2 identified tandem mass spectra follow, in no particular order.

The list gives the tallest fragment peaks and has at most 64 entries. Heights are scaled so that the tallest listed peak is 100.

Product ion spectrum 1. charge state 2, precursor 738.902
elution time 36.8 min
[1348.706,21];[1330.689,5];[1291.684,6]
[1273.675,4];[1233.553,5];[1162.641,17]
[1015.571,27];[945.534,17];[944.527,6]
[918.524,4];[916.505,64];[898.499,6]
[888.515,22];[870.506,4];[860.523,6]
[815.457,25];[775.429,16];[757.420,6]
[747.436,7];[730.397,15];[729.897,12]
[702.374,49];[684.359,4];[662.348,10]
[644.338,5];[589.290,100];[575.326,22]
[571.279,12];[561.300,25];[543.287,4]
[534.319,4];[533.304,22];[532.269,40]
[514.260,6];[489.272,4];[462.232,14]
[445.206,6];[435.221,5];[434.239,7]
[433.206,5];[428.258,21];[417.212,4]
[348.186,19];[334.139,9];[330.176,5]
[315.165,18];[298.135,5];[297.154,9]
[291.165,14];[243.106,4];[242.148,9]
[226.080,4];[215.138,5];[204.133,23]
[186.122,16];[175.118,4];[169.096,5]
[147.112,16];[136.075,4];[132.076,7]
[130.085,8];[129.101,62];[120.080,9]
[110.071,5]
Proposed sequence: KGEFVTLLGPSGSGK, firm, 99%
Ion assignments:
m/z 147.112: y1+
m/z 204.133: y2+
m/z 291.165: y3+
m/z 348.186: y4+
m/z 435.221: y5+
m/z 532.269: y6+
m/z 589.290: y7+
m/z 702.374: y8+
m/z 815.457: y9+
m/z 916.505: y10+
m/z 1015.571: y11+
m/z 1162.641: y12+
m/z 1291.684: y13+
m/z 1348.706: y14+
m/z 186.122: b2+
m/z 315.165: b3+
m/z 462.232: b4+
m/z 561.300: b5+
m/z 662.348: b6+
m/z 775.429: b7+
m/z 888.515: b8+
m/z 945.534: b9+
m/z 1273.675: b13+
m/z 1330.689: b14+
m/z 129.101: y1-H2O+
m/z 130.085: y1-NH3+
m/z 330.176: y4-H2O+
m/z 514.260: y6-H2O+
m/z 571.279: y7-H2O+
m/z 684.359: y8-H2O+
m/z 898.499: y10-H2O+
m/z 169.096: b2-NH3+
m/z 297.154: b3-H2O+
m/z 298.135: b3-NH3+
m/z 445.206: b4-NH3+
m/z 543.287: b5-H2O+
m/z 644.338: b6-H2O+
m/z 757.420: b7-H2O+
m/z 870.506: b8-H2O+
m/z 434.239: a4+
m/z 533.304: a5+
m/z 747.436: a7+
m/z 860.523: a8+
m/z 729.897: precursor-H2O++
m/z 215.138: int(TL)
m/z 334.139: int(GEF)
m/z 433.206: int(GEFV)
m/z 120.080: immonium F
m/z 730.397: precursor-H2O++ isotope

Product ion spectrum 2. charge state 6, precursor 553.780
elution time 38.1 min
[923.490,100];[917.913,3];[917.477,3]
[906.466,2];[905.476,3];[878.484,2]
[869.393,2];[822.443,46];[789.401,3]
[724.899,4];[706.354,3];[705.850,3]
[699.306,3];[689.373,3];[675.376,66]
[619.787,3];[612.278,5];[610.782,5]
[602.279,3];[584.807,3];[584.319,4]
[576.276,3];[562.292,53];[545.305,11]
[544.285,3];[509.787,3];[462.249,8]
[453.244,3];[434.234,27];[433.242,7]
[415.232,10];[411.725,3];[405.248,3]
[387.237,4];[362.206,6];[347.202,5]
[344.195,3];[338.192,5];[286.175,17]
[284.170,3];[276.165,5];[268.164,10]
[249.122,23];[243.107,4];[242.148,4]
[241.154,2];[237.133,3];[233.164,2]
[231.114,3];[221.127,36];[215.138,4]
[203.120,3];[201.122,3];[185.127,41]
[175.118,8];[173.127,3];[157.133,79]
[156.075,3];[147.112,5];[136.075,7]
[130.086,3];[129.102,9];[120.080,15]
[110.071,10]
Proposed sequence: HVKPSQSNSEGSIQNFEAPIHISNVAYVHK, good, 90%
Ion assignments:
m/z 147.112: y1+
m/z 284.170: y2+
m/z 917.477: y8+
m/z 344.195: y9+++
m/z 584.319: y10++
m/z 689.373: y12++
m/z 724.899: y13++
m/z 237.133: b2+
m/z 576.276: b11++
m/z 619.787: b12++
m/z 129.102: y1-H2O+
m/z 130.086: y1-NH3+
m/z 610.782: b12-H2O++
m/z 110.071: immonium H
m/z 120.080: immonium F
m/z 136.075: immonium Y
Looks chimeric with: AITFLQSATR (2+, m/z 554.31): y1+ 175.118, b2+ 185.127, y2+ 276.165, b3+ 286.175, y3+ 347.202, b4+ 433.242, y4+ 434.234, y5+ 562.292, y6+ 675.376, y7+ 822.443, y8+ 923.490

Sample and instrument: Enzyme: trypsin. Instrument: Orbitrap Exploris 480 (fragmentation by HCD).